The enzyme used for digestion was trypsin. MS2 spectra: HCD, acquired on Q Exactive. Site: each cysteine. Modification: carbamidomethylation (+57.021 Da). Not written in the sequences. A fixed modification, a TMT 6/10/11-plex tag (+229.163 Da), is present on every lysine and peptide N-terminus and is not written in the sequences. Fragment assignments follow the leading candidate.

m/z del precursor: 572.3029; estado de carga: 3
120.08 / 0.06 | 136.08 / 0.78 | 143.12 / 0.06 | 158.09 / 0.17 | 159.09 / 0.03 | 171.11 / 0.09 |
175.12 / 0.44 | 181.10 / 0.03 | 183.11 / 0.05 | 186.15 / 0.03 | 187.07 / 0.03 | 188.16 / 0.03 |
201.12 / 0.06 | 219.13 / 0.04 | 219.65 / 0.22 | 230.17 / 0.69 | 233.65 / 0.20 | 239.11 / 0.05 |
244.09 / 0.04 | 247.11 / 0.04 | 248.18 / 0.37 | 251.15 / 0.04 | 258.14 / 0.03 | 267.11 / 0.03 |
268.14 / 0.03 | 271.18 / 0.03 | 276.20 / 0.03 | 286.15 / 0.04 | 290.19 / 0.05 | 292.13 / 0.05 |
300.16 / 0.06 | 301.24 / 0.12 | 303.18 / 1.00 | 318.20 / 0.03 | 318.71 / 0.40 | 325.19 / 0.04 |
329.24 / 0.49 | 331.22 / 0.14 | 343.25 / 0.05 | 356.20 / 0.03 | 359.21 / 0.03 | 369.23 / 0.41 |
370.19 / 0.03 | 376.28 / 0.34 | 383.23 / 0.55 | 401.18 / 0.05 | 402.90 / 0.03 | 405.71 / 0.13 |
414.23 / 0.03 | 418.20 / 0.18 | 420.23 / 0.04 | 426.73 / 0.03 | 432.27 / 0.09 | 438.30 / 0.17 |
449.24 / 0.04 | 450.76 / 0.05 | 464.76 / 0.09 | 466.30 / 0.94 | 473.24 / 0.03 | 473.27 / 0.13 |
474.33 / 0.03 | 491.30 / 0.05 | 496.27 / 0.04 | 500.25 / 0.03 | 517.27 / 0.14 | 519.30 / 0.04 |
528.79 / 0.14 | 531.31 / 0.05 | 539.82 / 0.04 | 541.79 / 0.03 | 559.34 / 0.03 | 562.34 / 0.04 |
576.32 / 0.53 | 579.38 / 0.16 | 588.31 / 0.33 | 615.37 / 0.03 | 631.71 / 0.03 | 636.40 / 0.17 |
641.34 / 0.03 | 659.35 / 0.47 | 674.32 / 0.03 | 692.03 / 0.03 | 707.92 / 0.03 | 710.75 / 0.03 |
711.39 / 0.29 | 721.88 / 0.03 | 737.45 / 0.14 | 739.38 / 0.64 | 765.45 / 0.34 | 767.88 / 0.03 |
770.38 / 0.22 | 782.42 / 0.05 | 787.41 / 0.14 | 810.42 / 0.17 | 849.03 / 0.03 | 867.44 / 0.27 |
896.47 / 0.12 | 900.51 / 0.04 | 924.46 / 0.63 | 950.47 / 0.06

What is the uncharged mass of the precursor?
1713.887 Da; that is (m/z − 1.00728) times 3.

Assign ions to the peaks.
* 175.12 = y1 +R
* 303.18 = y3 +GA
* 418.20 = y4 +D
* 517.27 = y5 +V
* 588.31 = y6 +A
* 659.35 = y7 +A
* 787.41 = y8 +Q
* 950.47 = y9 +Y
* 329.24 = b1 +V
* 466.30 = b2 +H
* 233.65 = b2++
* 579.38 = b3 +L
* 290.19 = b3++
* 636.40 = b4 +G
* 318.71 = b4++
* 765.45 = b5 +E
* 383.23 = b5++
* 464.76 = b6++ +Y
* 528.79 = b7++ +Q
* 158.09 = y1-NH3
* 286.15 = y3-NH3
* 401.18 = y4-NH3
* 500.25 = y5-NH3
* 641.34 = y7-H2O
* 770.38 = y8-NH3
* 301.24 = a1
* 438.30 = a2
* 737.45 = a5
* 143.12 = int LG-CO
* 171.11 = int LG
* 187.07 = int GE
* 244.09 = int DGA
* 251.15 = int HL
* 292.13 = int YQ
* 300.16 = int LGE
* 136.08 = immonium Y
* 230.17 = intact tag

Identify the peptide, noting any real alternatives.
- VHLGEYQAAVDGAR - probable, 90%

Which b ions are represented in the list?
b1, b2, b3, b4, b5, b6 and b7.

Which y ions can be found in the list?
y1, y3, y4, y5, y6, y7, y8 and y9.

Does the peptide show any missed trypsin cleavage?
Missed sites: 0.